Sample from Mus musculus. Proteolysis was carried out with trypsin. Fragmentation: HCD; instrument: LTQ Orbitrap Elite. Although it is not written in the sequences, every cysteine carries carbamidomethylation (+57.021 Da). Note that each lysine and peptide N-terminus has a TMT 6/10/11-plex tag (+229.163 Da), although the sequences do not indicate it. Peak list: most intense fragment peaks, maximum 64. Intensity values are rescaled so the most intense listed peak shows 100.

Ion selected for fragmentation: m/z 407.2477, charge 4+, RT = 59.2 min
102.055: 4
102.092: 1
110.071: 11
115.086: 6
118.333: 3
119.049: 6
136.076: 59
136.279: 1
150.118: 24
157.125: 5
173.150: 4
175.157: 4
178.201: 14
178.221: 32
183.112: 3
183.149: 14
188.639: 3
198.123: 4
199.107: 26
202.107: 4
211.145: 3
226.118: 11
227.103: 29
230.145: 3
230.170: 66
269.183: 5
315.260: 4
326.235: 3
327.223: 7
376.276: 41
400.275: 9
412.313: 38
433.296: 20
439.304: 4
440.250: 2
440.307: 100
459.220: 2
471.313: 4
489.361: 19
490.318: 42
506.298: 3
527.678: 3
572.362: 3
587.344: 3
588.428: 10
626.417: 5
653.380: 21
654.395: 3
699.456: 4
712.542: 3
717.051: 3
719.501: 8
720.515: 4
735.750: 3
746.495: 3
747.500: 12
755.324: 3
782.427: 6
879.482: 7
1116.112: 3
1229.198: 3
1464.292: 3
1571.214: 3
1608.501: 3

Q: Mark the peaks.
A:
376.28 → y1
188.64 → y1^2
433.30 → y2
490.32 → y3
653.38 → y4
782.43 → y5
879.48 → y6
440.25 → y6^2
327.22 → b1
440.31 → b2
747.50 → b5
412.31 → a2
719.50 → a5
183.15 → internal LP-28
199.11 → internal PE-28
211.15 → internal LP
227.10 → internal PE
102.06 → imm. E
136.08 → imm. Y
230.17 → tag ion

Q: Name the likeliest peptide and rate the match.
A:
#1 PLPPLPEYGGK (confidence 0.99)

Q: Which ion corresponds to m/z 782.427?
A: What appears at m/z 782.427 is y5, namely the last 5 residues (EYGGK), charge 1+.

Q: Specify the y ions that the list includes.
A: y1, y2, y3, y4, y5 and y6.

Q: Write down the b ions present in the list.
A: b1, b2 and b5.

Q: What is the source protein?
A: ATP synthase peripheral stalk subunit b, mitochondrial (Atp5pb, Q9CQQ7), residues 43 to 53.